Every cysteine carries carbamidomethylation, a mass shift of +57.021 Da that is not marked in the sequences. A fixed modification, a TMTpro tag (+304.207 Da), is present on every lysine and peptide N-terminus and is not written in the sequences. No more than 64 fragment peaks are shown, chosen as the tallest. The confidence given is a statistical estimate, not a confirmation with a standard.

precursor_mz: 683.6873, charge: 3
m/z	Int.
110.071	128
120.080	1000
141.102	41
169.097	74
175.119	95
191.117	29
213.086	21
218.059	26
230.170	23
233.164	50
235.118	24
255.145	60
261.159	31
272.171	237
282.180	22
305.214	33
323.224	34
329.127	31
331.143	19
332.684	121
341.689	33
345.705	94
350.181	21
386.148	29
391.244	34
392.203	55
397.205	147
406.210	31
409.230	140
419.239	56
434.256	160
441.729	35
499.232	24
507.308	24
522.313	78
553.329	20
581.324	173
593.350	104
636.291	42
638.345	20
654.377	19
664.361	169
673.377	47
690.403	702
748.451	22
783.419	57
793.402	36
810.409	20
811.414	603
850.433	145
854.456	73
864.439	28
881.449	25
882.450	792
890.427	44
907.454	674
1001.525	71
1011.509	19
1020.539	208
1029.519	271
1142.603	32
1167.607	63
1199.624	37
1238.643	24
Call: EFTEAFLGCPAIHPR
Estimated probability: 99%
Elemental formula: C87[13C]7H142N22[15N]2O25S | Calculated mass: 2048.0474 Da | Error: -3.6 ppm | Intensity explained: 91% | Backbone bonds with an ion: 13 of 14 | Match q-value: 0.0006 | Protein's organism: Homo sapiens
Ions assigned: 110.071 [imm(H)], 120.080 [imm(F)], 141.102 [int PA-28], 169.097 [int PA], 175.119 [y1], 218.059 [int GC], 233.164 [int FL-28], 235.118 [int HP], 255.145 [y2-17], 261.159 [int FL], 272.171 [y2], 282.180 [int PAI], 305.214 [intact tag], 329.127 [int CPA], 331.143 [int LGC], 345.705 [y6^2], 386.148 [int GCPA], 392.203 [y3-17], 409.230 [y3], 419.239 [int PAIH], 434.256 [b1], 522.313 [y4], 553.329 [a2], 581.324 [b2], 593.350 [y5], 654.377 [a3], 664.361 [b3-18], 673.377 [y6-17], 690.403 [y6], 783.419 [a4], 793.402 [b4-18], 811.414 [b4], 850.433 [y7], 854.456 [a5], 864.439 [b5-18], 882.450 [b5], 890.427 [y8-17], 907.454 [y8], 1001.525 [a6], 1011.509 [b6-18], 1020.539 [y9], 1029.519 [b6], 1142.603 [b7], 1167.607 [y10], 1199.624 [b8], 1238.643 [y11]

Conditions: The sample was taken from Homo sapiens. Proteolysis was carried out with trypsin. Spectra were recorded on Orbitrap Exploris 480 using HCD fragmentation.